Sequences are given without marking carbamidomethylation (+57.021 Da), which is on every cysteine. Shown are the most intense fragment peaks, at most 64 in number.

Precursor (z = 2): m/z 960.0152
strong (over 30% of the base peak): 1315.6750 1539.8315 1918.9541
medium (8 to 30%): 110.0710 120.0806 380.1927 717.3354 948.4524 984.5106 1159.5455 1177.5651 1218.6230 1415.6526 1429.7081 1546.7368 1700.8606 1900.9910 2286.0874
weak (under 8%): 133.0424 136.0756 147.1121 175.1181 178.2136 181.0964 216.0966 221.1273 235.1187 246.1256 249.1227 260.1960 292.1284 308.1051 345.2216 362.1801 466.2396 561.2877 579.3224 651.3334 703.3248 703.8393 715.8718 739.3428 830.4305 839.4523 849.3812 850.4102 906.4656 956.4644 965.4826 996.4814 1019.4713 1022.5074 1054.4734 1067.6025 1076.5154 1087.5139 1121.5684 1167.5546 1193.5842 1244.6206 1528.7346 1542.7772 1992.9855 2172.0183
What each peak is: {"H immonium": 110.0710, "F immonium": 120.0806, "y1": 147.1121, "y2": 260.1960, "b3-H2O": 362.1801, "b3": 380.1927, "b12++": 717.3354, "b6": 739.3428, "b14++": 830.4305, "y9": 1067.6025, "b12-H2O": 1415.6526, "b13-H2O": 1528.7346, "y13": 1539.8315, "b13": 1546.7368}
Best candidate: ELHPFDLHAMQNIILK (confidence 0.90)
Formula: C88H139N23O23S | Calculated mass: 1918.0135 Da | Explained intensity: 23% | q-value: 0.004 | Observed mass: 1918.016 Da | Order not shown by the fragments: E1-H3, P4-D6, H8-N12
Probable co-eluting peptide: TFTSQHFVQTPNKPDVTNENVFCIYQSAINPPHYELIYQR (5+), giving y1 175.1181, b2 249.1227, y3 466.2396, y4 579.3224, b8 948.4524, y7 984.5106, b9 1076.5154, y8 1121.5684, b10 1177.5651, y9 1218.6230, y10 1315.6750, b20 2286.0874

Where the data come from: The digesting enzyme was trypsin. Note that the instrument was Orbitrap Fusion Lumos.